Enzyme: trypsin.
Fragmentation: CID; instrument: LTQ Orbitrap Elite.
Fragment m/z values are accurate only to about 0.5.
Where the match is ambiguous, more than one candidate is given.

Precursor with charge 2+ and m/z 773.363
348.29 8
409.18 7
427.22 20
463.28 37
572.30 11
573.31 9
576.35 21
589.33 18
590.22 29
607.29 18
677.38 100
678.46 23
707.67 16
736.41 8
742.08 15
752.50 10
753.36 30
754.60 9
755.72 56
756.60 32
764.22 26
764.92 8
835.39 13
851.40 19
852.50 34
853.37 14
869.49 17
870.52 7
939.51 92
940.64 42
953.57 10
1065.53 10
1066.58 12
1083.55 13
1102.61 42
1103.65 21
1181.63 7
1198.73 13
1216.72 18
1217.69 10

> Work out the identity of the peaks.
* 348.29 = y(3)
* 463.28 = y(4)
* 576.35 = y(5)
* 677.38 = y(6)
* 939.51 = y(8)
* 1102.61 = y(9)
* 1216.72 = y(10)
* 607.29 = b(6)
* 869.49 = b(8)
* 1083.55 = b(10)
* 427.22 = b(5)-NH3
* 589.33 = b(6)-H2O
* 590.22 = b(6)-NH3
* 753.36 = b(7)-NH3
* 851.40 = b(8)-H2O
* 1065.53 = b(10)-H2O
* 1066.58 = b(10)-NH3
* 1181.63 = b(11)-NH3
* 764.22 = precursor-H2O(2+)
* 678.46 = y(6) iso1
* 870.52 = b(8) iso1
* 940.64 = y(8) iso1
* 1103.65 = y(9) iso1
* 1217.69 = y(10) iso1

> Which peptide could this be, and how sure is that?
GGNTNYYVTLDSNK, 0.99

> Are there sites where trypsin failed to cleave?
No site was missed.

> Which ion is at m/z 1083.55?
The peak at m/z 1083.55 is b(10): the first 10 residues (GGNTNYYVTL), charge 1+.